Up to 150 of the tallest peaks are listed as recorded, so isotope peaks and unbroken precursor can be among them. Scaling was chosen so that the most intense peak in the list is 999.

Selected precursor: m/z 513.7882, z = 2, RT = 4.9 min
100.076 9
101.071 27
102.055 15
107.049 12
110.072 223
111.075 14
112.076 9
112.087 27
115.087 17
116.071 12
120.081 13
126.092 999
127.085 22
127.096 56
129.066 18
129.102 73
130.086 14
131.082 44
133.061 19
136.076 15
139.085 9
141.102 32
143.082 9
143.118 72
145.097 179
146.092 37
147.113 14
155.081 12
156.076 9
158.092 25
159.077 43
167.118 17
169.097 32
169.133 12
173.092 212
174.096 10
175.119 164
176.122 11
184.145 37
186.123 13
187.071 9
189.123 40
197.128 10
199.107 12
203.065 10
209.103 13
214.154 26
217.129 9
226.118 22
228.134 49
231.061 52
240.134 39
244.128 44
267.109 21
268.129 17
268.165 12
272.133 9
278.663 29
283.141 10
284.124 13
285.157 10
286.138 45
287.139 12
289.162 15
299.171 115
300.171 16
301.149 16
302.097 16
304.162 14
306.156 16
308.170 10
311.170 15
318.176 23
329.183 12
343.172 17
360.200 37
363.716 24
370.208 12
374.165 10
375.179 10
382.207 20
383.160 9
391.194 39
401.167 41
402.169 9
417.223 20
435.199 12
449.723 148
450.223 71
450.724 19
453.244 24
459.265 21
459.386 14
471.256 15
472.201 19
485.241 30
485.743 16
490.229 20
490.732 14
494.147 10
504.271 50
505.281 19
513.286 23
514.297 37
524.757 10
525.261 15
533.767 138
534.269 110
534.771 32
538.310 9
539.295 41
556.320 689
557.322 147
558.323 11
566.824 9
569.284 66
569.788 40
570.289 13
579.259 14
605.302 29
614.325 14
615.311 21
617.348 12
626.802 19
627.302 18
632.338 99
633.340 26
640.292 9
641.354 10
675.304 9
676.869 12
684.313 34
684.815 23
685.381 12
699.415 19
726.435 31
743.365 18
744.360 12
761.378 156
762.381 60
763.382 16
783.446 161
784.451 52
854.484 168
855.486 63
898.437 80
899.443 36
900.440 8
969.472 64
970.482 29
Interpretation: TAAGK(+42.01)PVANR
Match probability: 0.99
Other possibilities: none close
Mods: acetylation on K5
Molecular formula: C43H75N15O14
Monoisotopic mass: 1025.5618 Da
Explained intensity: 52%
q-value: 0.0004
Organism: Streptomyces coelicolor
Precursor neutral mass: 1025.562 Da
Assignments:
m/z 112.087: Imm-R-NH3
m/z 126.092: Imm-K(ac)-NH3
m/z 127.096: Imm-K(ac)-NH3 13C
m/z 143.118: Imm-K(ac)
m/z 145.097: a2
m/z 155.081: b2-H2O
m/z 158.092: y1-NH3
m/z 173.092: b2
m/z 174.096: b2 13C
m/z 175.119: y1
m/z 176.122: y1 13C
m/z 226.118: b3-H2O
m/z 244.128: b3
m/z 268.165: int PVA
m/z 272.133: y2-NH3
m/z 278.663: y5(2+)
m/z 283.141: b4-H2O
m/z 285.157: int VAN
m/z 289.162: y2
m/z 299.171: int AGK(+42.01)
m/z 300.171: int AGK(+42.01) 13C
m/z 301.149: b4
m/z 343.172: y3-NH3
m/z 360.200: y3
m/z 363.716: y6(2+)
m/z 370.208: int AAGK(+42.01)
m/z 382.207: int PVAN
m/z 453.244: b5-H2O
m/z 459.265: y4
m/z 471.256: b5
m/z 539.295: y5-NH3
m/z 556.320: y5
m/z 557.322: y5 13C
m/z 558.323: y5 13C2
m/z 783.446: y7
m/z 784.451: y7 13C
m/z 854.484: y8
m/z 855.486: y8 13C

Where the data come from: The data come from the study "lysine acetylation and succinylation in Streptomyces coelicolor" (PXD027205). Biological source: Streptomyces coelicolor. Recorded for this sample: strain: M145; material: mycelium cells; medium: TSB with 50 mM glucose; time: log phase, 2 days. The protease here was trypsin. Run on Q Exactive HF-X, fragmented with HCD.